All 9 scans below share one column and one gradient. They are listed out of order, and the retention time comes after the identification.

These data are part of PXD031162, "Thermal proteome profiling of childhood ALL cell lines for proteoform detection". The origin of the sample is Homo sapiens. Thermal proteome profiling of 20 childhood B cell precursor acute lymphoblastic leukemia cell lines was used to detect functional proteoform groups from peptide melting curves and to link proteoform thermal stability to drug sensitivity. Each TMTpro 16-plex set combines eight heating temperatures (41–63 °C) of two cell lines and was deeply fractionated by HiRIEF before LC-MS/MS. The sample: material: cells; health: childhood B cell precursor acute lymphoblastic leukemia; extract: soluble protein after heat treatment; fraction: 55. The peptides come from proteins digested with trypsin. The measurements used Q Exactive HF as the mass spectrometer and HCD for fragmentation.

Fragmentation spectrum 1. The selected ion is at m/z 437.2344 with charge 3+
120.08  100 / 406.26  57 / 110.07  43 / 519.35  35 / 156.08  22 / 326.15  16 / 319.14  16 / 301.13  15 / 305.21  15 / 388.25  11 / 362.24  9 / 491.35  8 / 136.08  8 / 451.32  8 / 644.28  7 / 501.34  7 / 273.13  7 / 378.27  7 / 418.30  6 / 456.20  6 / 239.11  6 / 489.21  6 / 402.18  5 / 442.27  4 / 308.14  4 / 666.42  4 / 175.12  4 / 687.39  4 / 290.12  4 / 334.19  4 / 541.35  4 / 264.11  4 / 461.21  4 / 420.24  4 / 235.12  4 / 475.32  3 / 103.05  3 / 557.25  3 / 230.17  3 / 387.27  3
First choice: (+304.21)-TLFSTHYH
Probability correct: 99%
What each peak is:
m/z 156.08: y1 +H
m/z 319.14: y2 +Y
m/z 456.20: y3 +H
m/z 557.25: y4 +T
m/z 644.28: y5 +S
m/z 406.26: b1 +(+304.21)-T
m/z 519.35: b2 +L
m/z 666.42: b3 +F
m/z 301.13: y2-18
m/z 501.34: b2-18
m/z 378.27: a1
m/z 491.35: a2
m/z 239.11: internal TH
m/z 308.14: internal STH-18
m/z 326.15: internal STH
m/z 402.18: internal THY
m/z 489.21: internal STHY
m/z 110.07: immonium H
m/z 120.08: immonium F
m/z 136.08: immonium Y
m/z 305.21: cleaved tag
tR = 35.9 min

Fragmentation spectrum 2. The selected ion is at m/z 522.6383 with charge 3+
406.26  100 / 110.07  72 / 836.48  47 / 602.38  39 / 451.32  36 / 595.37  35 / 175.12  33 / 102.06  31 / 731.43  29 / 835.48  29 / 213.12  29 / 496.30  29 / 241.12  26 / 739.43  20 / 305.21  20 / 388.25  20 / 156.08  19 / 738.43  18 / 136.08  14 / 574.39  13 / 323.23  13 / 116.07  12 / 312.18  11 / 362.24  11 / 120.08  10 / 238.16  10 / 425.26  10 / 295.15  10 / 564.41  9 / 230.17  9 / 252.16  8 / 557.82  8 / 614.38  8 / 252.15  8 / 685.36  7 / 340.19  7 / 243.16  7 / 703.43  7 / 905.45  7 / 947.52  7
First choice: (+304.21)-TPVEPE(+14.02)VAIHR
Probability correct: 90%
What each peak is:
m/z 175.12: y1 +R
m/z 312.18: y2 +H
m/z 425.26: y3 +I
m/z 496.30: y4 +A
m/z 595.37: y5 +V
m/z 738.43: y6 +E(+14.02)
m/z 835.48: y7 +P
m/z 406.26: b1 +(+304.21)-T
m/z 602.38: b3 +PV
m/z 731.43: b4 +E
m/z 295.15: y2-17
m/z 574.39: a3
m/z 703.43: a4
m/z 213.12: internal PE(+14.02)-28
m/z 241.12: internal PE(+14.02)
m/z 340.19: internal PE(+14.02)V
m/z 102.06: immonium E
m/z 110.07: immonium H
m/z 305.21: cleaved tag
tR = 38.1 min

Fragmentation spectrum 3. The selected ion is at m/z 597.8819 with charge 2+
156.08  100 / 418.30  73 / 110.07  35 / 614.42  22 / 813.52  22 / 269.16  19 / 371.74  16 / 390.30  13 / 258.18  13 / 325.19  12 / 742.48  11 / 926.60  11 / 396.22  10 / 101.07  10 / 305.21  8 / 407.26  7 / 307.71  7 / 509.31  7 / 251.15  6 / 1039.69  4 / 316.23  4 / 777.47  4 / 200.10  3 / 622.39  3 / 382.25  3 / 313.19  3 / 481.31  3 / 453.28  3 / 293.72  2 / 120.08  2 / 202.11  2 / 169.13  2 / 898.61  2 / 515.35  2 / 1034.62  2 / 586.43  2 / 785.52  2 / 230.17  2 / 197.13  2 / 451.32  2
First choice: (+304.21)-IPVQALLH
Probability correct: 99%
What each peak is:
m/z 156.08: y1 +H
m/z 269.16: y2 +L
m/z 382.25: y3 +L
m/z 453.28: y4 +A
m/z 777.47: y7 +PVQ
m/z 418.30: b1 +(+304.21)-I
m/z 515.35: b2 +P
m/z 614.42: b3 +V
m/z 742.48: b4 +Q
m/z 813.52: b5 +A
m/z 926.60: b6 +L
m/z 1039.69: b7 +L
m/z 251.15: y2-18
m/z 390.30: a1
m/z 586.43: a3
m/z 785.52: a5
m/z 898.61: a6
m/z 169.13: internal PV-28
m/z 197.13: internal PV
m/z 200.10: internal QA
m/z 313.19: internal QAL
m/z 325.19: internal PVQ
m/z 396.22: internal PVQA
m/z 509.31: internal PVQAL
m/z 622.39: internal PVQALL
m/z 101.07: immonium Q
m/z 110.07: immonium H
m/z 305.21: cleaved tag
tR = 60.8 min

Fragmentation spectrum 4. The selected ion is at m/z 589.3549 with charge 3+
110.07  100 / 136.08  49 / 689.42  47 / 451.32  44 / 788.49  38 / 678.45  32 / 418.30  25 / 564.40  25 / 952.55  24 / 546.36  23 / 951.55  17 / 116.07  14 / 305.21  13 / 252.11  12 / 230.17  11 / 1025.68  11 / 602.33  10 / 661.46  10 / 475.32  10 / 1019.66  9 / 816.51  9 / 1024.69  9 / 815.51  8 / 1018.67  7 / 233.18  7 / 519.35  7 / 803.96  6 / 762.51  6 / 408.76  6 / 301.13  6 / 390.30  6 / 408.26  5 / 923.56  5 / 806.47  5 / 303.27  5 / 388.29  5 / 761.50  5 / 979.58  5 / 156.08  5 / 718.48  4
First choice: (+304.21)-IGAE(+14.02)VYHNLK(+304.21)
Probability correct: 90%
What each peak is:
m/z 451.32: y1 +K(+304.21)
m/z 564.40: y2 +L
m/z 678.45: y3 +N
m/z 815.51: y4 +H
m/z 408.26: y4(2+)
m/z 418.30: b1 +(+304.21)-I
m/z 475.32: b2 +G
m/z 546.36: b3 +A
m/z 689.42: b4 +E(+14.02)
m/z 788.49: b5 +V
m/z 951.55: b6 +Y
m/z 390.30: a1
m/z 923.56: a6
m/z 252.11: internal HN
m/z 301.13: internal YH
m/z 110.07: immonium H
m/z 136.08: immonium Y
m/z 305.21: cleaved tag
tR = 46.8 min

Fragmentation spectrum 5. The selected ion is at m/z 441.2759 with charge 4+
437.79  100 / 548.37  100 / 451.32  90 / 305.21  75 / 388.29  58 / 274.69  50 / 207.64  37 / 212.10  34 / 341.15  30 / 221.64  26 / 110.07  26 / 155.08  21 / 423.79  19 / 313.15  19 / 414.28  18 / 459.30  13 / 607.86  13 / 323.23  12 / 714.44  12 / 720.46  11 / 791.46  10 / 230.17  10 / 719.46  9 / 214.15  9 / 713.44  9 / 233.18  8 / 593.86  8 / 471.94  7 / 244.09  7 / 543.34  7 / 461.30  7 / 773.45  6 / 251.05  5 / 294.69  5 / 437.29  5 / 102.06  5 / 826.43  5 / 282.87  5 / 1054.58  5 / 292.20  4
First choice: (+304.21)-HK(+304.21)PGGEPK(+304.21)
Probability correct: 99%
What each peak is:
m/z 451.32: y1 +K(+304.21)
m/z 548.37: y2 +P
m/z 274.69: y2(2+)
m/z 791.46: y5 +GGE
m/z 221.64: b1(2+) +(+304.21)-H
m/z 437.79: b2(2+) +K(+304.21)
m/z 292.20: b2(3+)
m/z 543.34: b5(2+) +PGG
m/z 607.86: b6(2+) +E
m/z 773.45: y5-18
m/z 414.28: a1
m/z 155.08: internal PG
m/z 212.10: internal PGG
m/z 244.09: internal GGE
m/z 341.15: internal PGGE
m/z 102.06: immonium E
m/z 110.07: immonium H
m/z 305.21: cleaved tag
tR = 19.3 min

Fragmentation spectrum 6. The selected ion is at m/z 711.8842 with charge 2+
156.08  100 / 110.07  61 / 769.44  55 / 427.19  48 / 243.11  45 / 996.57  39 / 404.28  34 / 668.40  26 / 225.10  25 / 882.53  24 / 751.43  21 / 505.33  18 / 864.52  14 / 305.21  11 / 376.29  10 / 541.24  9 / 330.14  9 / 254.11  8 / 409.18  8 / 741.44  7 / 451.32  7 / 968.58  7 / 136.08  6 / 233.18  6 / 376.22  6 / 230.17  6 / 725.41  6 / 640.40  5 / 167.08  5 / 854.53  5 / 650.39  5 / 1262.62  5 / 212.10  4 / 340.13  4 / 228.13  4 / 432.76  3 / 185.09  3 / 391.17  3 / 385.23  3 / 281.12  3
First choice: (+304.21)-VTYTINPSSH
Probability correct: 99%
What each peak is:
m/z 156.08: y1 +H
m/z 243.11: y2 +S
m/z 330.14: y3 +S
m/z 427.19: y4 +P
m/z 541.24: y5 +N
m/z 404.28: b1 +(+304.21)-V
m/z 505.33: b2 +T
m/z 668.40: b3 +Y
m/z 769.44: b4 +T
m/z 882.53: b5 +I
m/z 996.57: b6 +N
m/z 225.10: y2-18
m/z 409.18: y4-18
m/z 650.39: b3-18
m/z 751.43: b4-18
m/z 864.52: b5-18
m/z 376.29: a1
m/z 640.40: a3
m/z 741.44: a4
m/z 854.53: a5
m/z 968.58: a6
m/z 167.08: internal PS-18
m/z 185.09: internal PS
m/z 212.10: internal NP
m/z 228.13: internal IN
m/z 110.07: immonium H
m/z 136.08: immonium Y
m/z 305.21: cleaved tag
tR = 40.3 min

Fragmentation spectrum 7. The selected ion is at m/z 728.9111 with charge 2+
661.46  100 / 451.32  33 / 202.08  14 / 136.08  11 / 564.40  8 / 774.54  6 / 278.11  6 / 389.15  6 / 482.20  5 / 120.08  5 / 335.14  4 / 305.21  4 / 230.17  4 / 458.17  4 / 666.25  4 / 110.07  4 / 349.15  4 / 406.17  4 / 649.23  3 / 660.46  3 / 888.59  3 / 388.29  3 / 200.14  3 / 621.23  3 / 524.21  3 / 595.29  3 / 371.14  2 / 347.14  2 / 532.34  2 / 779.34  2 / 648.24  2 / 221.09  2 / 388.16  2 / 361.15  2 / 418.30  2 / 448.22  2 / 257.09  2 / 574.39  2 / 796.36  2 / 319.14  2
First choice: SNFGYNIPLK(+304.21)
Probability correct: 99%
What each peak is:
m/z 451.32: y1 +K(+304.21)
m/z 564.40: y2 +L
m/z 661.46: y3 +P
m/z 774.54: y4 +I
m/z 888.59: y5 +N
m/z 202.08: b2 +SN
m/z 349.15: b3 +F
m/z 406.17: b4 +G
m/z 796.36: b7 +YNI
m/z 388.16: b4-18
m/z 389.15: b4-17
m/z 666.25: b6-17
m/z 779.34: b7-17
m/z 221.09: internal GY
m/z 278.11: internal YN
m/z 319.14: internal NFG
m/z 335.14: internal GYN
m/z 448.22: internal GYNI
m/z 482.20: internal NFGY
m/z 120.08: immonium F
m/z 136.08: immonium Y
m/z 305.21: cleaved tag
tR = 52.4 min

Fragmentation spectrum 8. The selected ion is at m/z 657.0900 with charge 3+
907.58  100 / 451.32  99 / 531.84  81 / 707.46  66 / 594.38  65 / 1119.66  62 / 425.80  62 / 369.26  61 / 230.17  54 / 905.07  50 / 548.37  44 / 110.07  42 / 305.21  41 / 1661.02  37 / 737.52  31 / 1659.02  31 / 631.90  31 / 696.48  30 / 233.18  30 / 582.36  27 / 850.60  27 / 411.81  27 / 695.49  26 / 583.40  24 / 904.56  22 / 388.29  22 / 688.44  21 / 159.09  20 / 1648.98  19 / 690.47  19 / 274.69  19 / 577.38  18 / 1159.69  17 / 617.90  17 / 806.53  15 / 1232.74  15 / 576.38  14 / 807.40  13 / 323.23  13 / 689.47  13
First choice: (+304.21)-K(+304.21)IPDTVLE(+14.02)K(+304.21)
Probability correct: 90%
What each peak is:
m/z 451.32: y1 +K(+304.21)
m/z 594.38: y2 +E(+14.02)
m/z 707.46: y3 +L
m/z 806.53: y4 +V
m/z 907.58: y5 +T
m/z 1119.66: y7 +PD
m/z 1232.74: y8 +I
m/z 737.52: b1 +(+304.21)-K(+304.21)
m/z 369.26: b1(2+)
m/z 850.60: b2 +I
m/z 425.80: b2(2+)
m/z 531.84: b4(2+) +PD
m/z 631.90: b6(2+) +TV
m/z 688.44: b7(2+) +L
m/z 305.21: cleaved tag
tR = 49.4 min

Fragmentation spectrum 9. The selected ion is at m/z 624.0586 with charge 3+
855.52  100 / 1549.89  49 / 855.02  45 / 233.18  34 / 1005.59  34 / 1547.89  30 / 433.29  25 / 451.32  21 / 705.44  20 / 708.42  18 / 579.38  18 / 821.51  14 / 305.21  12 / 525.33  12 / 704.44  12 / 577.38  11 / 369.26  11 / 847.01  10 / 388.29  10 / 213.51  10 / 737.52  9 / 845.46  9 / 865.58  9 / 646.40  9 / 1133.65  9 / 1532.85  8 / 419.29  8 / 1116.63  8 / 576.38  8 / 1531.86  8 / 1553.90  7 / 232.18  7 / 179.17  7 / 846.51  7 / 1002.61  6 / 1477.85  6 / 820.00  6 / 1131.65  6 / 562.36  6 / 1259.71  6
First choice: (+304.21)-K(+304.21)QPSLEQK(+304.21)
Probability correct: 99%
What each peak is:
m/z 451.32: y1 +K(+304.21)
m/z 579.38: y2 +Q
m/z 708.42: y3 +E
m/z 821.51: y4 +L
m/z 1005.59: y6 +PS
m/z 1133.65: y7 +Q
m/z 737.52: b1 +(+304.21)-K(+304.21)
m/z 369.26: b1(2+)
m/z 865.58: b2 +Q
m/z 433.29: b2(2+)
m/z 525.33: b4(2+) +PS
m/z 646.40: b6(2+) +LE
m/z 562.36: y2-17
m/z 1116.63: y7-17
m/z 305.21: cleaved tag
tR = 30.5 min